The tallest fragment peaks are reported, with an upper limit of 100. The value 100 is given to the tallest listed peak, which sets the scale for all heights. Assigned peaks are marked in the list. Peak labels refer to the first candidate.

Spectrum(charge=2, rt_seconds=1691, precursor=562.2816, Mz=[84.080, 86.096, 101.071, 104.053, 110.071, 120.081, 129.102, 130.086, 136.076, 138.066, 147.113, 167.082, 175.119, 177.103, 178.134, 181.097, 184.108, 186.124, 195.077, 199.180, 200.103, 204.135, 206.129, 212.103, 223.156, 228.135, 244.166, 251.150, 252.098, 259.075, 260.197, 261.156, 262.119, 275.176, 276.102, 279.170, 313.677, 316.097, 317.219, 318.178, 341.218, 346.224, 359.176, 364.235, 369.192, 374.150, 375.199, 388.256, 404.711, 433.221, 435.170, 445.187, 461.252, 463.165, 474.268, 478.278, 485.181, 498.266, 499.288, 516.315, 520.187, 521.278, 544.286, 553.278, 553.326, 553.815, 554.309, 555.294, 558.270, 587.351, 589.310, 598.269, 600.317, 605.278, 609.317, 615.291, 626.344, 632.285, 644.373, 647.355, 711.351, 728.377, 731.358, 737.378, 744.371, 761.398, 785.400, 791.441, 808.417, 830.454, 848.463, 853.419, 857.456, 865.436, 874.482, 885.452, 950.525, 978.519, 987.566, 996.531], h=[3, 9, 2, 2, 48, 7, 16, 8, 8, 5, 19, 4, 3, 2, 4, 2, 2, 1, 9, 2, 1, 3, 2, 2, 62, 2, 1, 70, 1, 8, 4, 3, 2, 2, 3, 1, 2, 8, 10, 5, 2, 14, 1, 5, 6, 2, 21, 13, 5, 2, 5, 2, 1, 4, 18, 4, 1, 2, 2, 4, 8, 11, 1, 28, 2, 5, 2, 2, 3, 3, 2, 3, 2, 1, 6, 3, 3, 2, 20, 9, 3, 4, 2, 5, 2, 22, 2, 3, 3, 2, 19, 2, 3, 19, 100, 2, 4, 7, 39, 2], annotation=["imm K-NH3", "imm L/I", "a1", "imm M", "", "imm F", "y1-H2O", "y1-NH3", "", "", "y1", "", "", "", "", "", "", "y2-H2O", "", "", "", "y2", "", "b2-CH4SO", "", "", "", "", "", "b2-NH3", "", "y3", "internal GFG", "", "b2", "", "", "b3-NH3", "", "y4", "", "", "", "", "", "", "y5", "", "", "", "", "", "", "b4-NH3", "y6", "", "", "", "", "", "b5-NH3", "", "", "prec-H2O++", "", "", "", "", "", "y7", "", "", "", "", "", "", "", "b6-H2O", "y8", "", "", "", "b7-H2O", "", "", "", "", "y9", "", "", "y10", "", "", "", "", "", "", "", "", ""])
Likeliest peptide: QM[Oxidation]GFGIVGGGGK
P(correct): 99%
Intensity explained: 28%
Bond coverage: 10 of 11
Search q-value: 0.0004
Precursor neutral mass: 1122.549 Da

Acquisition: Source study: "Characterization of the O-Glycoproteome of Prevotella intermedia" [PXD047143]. The biological material was derived from Prevotella intermedia ATCC 25611 = DSM 20706. Experimental condition: strain: ATCC 25611. The digestion used trypsin. The data come from Orbitrap Fusion Lumos.